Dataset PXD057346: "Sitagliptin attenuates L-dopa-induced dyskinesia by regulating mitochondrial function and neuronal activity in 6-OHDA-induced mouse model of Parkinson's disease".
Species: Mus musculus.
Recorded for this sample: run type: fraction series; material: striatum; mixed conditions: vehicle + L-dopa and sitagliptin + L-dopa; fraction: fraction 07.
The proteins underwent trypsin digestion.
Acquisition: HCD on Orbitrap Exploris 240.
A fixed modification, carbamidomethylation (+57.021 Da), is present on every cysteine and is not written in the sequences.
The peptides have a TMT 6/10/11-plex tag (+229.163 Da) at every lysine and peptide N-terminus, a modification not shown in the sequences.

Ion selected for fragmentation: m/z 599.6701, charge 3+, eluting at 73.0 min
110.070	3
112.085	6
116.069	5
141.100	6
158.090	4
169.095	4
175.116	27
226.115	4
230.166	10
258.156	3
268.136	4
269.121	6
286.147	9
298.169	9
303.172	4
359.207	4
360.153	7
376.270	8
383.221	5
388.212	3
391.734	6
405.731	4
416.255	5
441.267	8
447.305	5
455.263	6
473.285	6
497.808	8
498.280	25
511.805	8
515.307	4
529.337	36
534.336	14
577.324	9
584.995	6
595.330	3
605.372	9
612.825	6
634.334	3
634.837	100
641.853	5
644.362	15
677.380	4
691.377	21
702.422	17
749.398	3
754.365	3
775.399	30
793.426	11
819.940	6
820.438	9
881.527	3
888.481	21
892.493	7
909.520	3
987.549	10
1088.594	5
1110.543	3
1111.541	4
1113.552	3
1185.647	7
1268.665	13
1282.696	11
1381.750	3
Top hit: ERPPTVIMDLIQR 0.99
PTMs: only the fixed ones | Chemical formula: C76[13C]4H138N21[15N]O22S | Calculated monoisotopic mass: 1796.0181 Da | Precursor error: -16.5 ppm | Protein match: Serine/threonine-protein kinase TAO2 (Taok2, Q6ZQ29) | Organism: Mus musculus | Stretches of unproven order: none
Peak labels:
634.837	b9++
529.337	y4+
775.399	y6+
175.116	y1+
498.280	b2-NH3+
888.481	y7+
691.377	b10++
644.362	y5+
1268.665	b9+
1282.696	y11+
793.426	b5-NH3+
987.549	y8+
230.166	cleaved tag
286.147	y2-NH3+
298.169	b3-NH3++
577.324	b8++
511.805	b7++
892.493	b6-NH3+
360.153	internal IMD
1185.647	y10+
112.085	R-NH3 immonium
455.263	b6++
1088.594	y9+
416.255	y3+
641.853	y11++
359.207	b1+
303.172	y2+
515.307	b2+
405.731	b5++
158.090	y1-NH3+
1381.750	b10+
909.520	b6+
595.330	b3-NH3+
881.527	a6+
258.156	b2++